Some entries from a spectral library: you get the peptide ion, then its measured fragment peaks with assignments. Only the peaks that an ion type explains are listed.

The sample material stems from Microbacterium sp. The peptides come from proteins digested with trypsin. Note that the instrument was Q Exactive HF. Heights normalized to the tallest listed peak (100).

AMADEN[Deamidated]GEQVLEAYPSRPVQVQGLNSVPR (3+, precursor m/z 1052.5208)
245.076=33 [internal DE],
255.146=21 [y2-NH3+],
258.110=7 [internal EQ],
272.171=36 [y2+],
274.123=45 [b3+],
284.089=8 [internal EN[Deamidated]G-H2O],
298.104=8 [internal ADE-H2O],
302.098=17 [internal EN[Deamidated]G],
316.113=57 [internal ADE],
318.112=36 [internal MAD],
341.194=13 [internal PSR],
389.148=53 [b4+],
430.157=17 [internal N[Deamidated]GEQ],
431.144=21 [internal ADEN[Deamidated]],
447.155=18 [internal MADE],
490.196=14 [a5+],
500.177=18 [b5-H2O+],
518.193=32 [b5+],
615.205=7 [b6-H2O+],
690.244=7 [b7+],
742.424=18 [y7+],
817.459=100 [y15++],
819.279=17 [b8+],
870.485=23 [y8+],
898.992=47 [y16++],
929.328=13 [b9-H2O+],
934.514=52 [y17++],
947.334=24 [b9+],
969.544=19 [y9+],
999.034=57 [y18++],
1028.415=6 [b10-H2O+],
1046.411=20 [b10+],
1055.573=80 [y19++],
1097.600=13 [y10+],
1105.116=31 [y20++],
1169.142=33 [y21++],
1233.665=12 [y22++],
1262.168=31 [y23++],
1293.732=43 [y12+],
1311.164=11 [y24-NH3++],
1319.676=52 [y24++],
1320.184=99 [y24++ iso1],
1441.711=17 [y26++],
1477.231=18 [y27++],
1477.739=38 [y27++ iso1],
1616.889=7 [y15-NH3+]
Certainty: near certain, 99%